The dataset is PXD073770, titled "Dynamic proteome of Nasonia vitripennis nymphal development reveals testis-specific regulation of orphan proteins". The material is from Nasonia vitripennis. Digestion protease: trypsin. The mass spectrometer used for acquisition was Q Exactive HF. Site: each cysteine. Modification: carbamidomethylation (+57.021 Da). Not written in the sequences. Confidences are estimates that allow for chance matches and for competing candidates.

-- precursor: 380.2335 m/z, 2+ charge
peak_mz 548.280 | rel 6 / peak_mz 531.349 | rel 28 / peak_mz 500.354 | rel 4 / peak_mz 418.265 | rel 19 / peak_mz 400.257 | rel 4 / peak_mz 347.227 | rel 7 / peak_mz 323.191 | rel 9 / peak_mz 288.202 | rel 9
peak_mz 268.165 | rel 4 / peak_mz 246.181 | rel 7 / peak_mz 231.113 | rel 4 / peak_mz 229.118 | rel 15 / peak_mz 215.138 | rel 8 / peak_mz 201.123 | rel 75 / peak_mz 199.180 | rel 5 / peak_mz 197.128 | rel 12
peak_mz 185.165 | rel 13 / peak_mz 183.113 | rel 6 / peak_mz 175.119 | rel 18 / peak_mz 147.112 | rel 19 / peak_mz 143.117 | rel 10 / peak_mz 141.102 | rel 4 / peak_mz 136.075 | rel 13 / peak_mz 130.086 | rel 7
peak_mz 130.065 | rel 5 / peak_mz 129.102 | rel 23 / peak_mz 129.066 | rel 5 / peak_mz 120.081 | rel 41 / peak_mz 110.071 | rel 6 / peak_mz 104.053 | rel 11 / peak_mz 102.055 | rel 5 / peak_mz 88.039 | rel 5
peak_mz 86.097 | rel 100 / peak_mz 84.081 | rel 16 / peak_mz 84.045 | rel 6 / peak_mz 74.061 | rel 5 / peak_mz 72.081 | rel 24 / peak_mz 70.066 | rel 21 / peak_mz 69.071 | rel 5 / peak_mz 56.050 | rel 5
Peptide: DLIATVK
ID confidence: 0.99
Lower-ranked matches: n/a
Modified residues: none
Precursor error: -1.8 ppm
Cleavages seen: 5 of 6
Residues the ladder does not order: D1-L2
Fragment assignments: 72.081 -> Imm-V, 74.061 -> Imm-T, 84.081 -> Imm-K-NH3, 86.097 -> Imm-L/I, 88.039 -> a1, 129.102 -> y1-H2O, 130.086 -> y1-NH3, 147.112 -> y1, 201.123 -> a2, 229.118 -> b2, 246.181 -> y2, 347.227 -> y3, 400.257 -> y4-H2O, 418.265 -> y4, 531.349 -> y5